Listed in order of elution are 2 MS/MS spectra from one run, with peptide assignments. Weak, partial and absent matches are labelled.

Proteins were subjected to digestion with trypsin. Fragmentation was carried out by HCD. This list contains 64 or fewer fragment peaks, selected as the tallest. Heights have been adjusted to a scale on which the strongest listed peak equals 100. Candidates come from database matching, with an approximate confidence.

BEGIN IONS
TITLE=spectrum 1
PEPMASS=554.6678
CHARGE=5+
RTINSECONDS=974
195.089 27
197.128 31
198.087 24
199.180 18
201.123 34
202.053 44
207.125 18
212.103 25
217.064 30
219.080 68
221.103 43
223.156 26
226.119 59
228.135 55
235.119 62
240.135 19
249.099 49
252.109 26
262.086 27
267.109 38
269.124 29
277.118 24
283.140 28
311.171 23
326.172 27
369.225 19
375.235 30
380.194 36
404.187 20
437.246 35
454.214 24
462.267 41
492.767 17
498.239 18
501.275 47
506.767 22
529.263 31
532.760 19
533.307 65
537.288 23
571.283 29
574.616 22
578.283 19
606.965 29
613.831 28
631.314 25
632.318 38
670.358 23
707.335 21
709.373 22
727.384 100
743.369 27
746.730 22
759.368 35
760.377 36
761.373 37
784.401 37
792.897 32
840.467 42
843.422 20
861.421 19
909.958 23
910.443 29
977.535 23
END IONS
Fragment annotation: 228.135 (b3), 252.109 (internal-HGG), 311.171 (b4-CH4SO), 326.172 (internal-PVE), 375.235 (y3), 462.267 (y4), 533.307 (y5), 574.616 (y16³⁺), 606.965 (y17³⁺), 670.358 (y6), 709.373 (y7-H2O), 727.384 (y7), 792.897 (y15²⁺), 840.467 (y8), 861.421 (y16²⁺), 909.958 (y17²⁺), 977.535 (y9)
Peptide matches:
- GVAM[Oxidation]NPVEHPHGGGNH[Carbamidomethyl]QHIGHASTVR 0.20
- GVAM[Oxidation]NPVEHPHGGGNHQH[Carbamidomethyl]IGHASTVR 0.05

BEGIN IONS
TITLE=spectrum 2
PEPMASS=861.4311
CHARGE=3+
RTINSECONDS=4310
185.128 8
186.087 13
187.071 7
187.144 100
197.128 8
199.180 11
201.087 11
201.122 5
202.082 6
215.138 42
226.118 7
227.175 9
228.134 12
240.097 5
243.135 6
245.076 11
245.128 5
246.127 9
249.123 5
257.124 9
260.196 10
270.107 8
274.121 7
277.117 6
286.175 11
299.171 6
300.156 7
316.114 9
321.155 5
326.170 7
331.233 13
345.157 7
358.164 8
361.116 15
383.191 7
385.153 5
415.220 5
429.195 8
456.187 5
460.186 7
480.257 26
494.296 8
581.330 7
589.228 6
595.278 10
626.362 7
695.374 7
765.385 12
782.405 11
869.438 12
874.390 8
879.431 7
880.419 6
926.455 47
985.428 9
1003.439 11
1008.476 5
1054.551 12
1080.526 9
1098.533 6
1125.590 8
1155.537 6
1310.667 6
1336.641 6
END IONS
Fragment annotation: no ion series assigned
Peptide matches: no confident match